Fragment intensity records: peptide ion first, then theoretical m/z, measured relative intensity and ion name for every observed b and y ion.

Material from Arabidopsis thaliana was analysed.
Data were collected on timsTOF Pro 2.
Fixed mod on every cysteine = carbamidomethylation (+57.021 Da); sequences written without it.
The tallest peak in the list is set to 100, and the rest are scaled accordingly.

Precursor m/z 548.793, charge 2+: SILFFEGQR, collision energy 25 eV
461.276 63 (b4)
489.242 71 (y4)
636.310 100 (y5)
783.378 57 (y6)
896.462 37 (y7)

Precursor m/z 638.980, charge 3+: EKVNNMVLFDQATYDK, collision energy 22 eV
262.140 50 (y2)
358.673 98 (b6++)
420.690 76 (y7++)
425.203 33 (y3)
494.225 84 (y8++)
538.284 96 (b9++)
550.767 100 (y9++)
597.288 75 (y5)
716.340 60 (b6)
725.346 31 (y6)
815.408 44 (b7)
840.373 28 (y7)
928.492 46 (b8)
987.442 24 (y8)
1075.560 12 (b9)
1100.526 45 (y9)
1199.594 40 (y10)

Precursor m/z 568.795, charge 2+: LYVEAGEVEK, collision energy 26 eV
277.155 21 (b2)
561.288 100 (y5)
632.325 50 (y6)
633.324 58 (b6)
761.368 67 (y7)
762.367 31 (b7)
860.436 54 (y8)
861.435 95 (b8)
1023.499 23 (y9)

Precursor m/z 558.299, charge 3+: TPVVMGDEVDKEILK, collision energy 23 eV
298.176 43 (b3)
397.245 20 (b4)
585.307 33 (b6)
630.419 10 (y5)
638.826 78 (y11++)
650.808 31 (b12++)
688.361 100 (y12++)
700.333 24 (b7)
707.350 36 (b13++)
737.895 52 (y13++)
745.445 10 (y6)
786.421 62 (y14++)
829.376 10 (b8)
844.514 29 (y7)
1043.471 26 (b10)
1145.605 22 (y10)
1276.645 35 (y11)

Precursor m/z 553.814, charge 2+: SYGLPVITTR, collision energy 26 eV
251.103 50 (b2)
308.124 79 (b3)
421.208 47 (b4)
490.298 15 (y4)
589.367 37 (y5)
617.329 39 (b6)
686.420 100 (y6)
856.525 44 (y8)

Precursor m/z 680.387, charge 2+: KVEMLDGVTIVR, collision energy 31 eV
587.388 53 (y5)
759.436 51 (y7)
872.520 98 (y8)
1003.560 91 (y9)
1132.603 46 (y10)
1185.655 46 (b11)
1231.672 100 (y11)

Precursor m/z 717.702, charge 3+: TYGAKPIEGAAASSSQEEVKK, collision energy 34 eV
494.759 57 (b10++)
511.262 30 (y9++)
530.277 55 (b11++)
582.299 39 (y11++)
617.817 59 (y12++)
618.325 51 (b6)
710.849 38 (y14++)
731.409 12 (b7)
760.420 55 (y6)
815.918 47 (y16++)
847.452 26 (y7)
860.451 35 (b8)
879.965 100 (y17++)
917.473 45 (b9)
934.484 26 (y8)
943.995 48 (y19++)
988.510 29 (b10)
1021.516 29 (y9)
1059.547 20 (b11)
1092.553 73 (y10)
1130.584 19 (b12)
1163.590 11 (y11)

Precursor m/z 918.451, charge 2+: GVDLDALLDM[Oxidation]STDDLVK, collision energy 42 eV
272.124 100 (b3)
359.265 65 (y3)
474.292 76 (y4)
500.235 60 (b5)
571.272 51 (b6)
684.356 68 (b7)
777.399 46 (y7)
797.440 48 (b8)
912.467 37 (b9)
924.434 6 (y8)
1039.461 36 (y9)
1152.545 56 (y10)
1265.629 56 (y11)
1362.609 33 (b13)
1451.693 29 (y13)

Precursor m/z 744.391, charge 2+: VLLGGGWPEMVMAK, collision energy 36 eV
383.265 50 (b4)
448.259 53 (y4)
683.388 46 (b7)
708.342 11 (y6)
805.395 100 (y7)
991.474 37 (y8)
1048.495 25 (y9)
1105.517 48 (y10)
1162.538 47 (y11)
1275.622 51 (y12)

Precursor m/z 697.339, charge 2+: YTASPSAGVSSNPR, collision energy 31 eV
265.118 46 (b2)
336.155 66 (b3)
423.187 64 (b4)
560.279 100 (y5)
716.369 66 (y7)
787.406 45 (y8)
874.438 25 (y9)
971.490 62 (y10)
1058.522 65 (y11)
1122.506 20 (b12)
1129.560 74 (y12)

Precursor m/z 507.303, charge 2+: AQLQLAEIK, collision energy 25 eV
260.197 100 (y2)
313.187 77 (b3)
460.277 32 (y4)
573.361 36 (y5)
701.419 39 (y6)
754.409 47 (b7)
814.503 50 (y7)
942.562 41 (y8)

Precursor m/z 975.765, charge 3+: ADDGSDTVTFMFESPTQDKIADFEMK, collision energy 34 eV
302.098 22 (b3)
359.120 76 (b4)
446.152 83 (b5)
554.264 36 (y4)
561.179 76 (b6)
662.226 25 (b7)
755.366 65 (y13++)
862.342 68 (b9)
981.507 59 (y8)
1032.476 48 (y17++)
1083.000 100 (y18++)
1132.534 72 (y19++)
1140.451 46 (b11)
1240.572 54 (y21++)
1509.725 66 (y13)

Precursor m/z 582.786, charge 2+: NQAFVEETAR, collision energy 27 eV
314.146 100 (b3)
347.204 73 (y3)
476.246 83 (y4)
605.289 12 (y5)
704.357 69 (y6)
851.426 45 (y7)
922.463 62 (y8)